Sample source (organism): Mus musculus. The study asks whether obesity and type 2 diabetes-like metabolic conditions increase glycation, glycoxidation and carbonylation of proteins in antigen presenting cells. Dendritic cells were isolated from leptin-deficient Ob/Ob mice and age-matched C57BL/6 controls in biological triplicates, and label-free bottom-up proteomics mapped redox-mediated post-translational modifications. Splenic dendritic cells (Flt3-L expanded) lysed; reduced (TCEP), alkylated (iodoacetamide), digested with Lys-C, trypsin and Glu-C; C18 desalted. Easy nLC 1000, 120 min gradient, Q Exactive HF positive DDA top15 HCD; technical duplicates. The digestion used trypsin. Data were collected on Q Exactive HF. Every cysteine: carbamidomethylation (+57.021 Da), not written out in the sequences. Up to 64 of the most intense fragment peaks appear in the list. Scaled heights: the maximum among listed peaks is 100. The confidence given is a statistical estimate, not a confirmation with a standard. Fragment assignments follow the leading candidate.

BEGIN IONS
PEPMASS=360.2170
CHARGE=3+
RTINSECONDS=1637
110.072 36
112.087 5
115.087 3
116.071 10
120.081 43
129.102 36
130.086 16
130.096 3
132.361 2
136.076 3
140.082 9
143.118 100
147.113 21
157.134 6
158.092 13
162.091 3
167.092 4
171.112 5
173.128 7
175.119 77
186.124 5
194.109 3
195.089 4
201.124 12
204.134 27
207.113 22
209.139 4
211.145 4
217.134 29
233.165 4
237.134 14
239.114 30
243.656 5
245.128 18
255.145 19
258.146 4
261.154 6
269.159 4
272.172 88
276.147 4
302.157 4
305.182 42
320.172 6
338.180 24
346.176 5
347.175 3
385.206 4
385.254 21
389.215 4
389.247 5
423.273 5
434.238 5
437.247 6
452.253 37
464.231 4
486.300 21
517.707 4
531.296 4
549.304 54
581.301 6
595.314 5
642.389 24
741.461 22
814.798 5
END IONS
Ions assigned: 175.119: y1, 272.172: y2, 385.254: y3, 642.389: y6, 741.461: y7, 201.124: b2, 338.180: b3, 437.247: b4, 581.301: b6, 158.092: y1-NH3, 255.145: y2-NH3, 320.172: b3-H2O, 173.128: a2, 258.146: internal SGL, 110.072: H immonium, 112.087: R-NH3 immonium
Assignment: VTHVSGLLPR
Match probability: 99%
Theoretical neutral mass: 1077.6295 Da; Explained intensity: 36%; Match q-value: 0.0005; Neutral mass: 1077.629 Da; Peptide ends: one end was not made by the enzyme; Residues the ladder does not order: V1-T2, S5-G6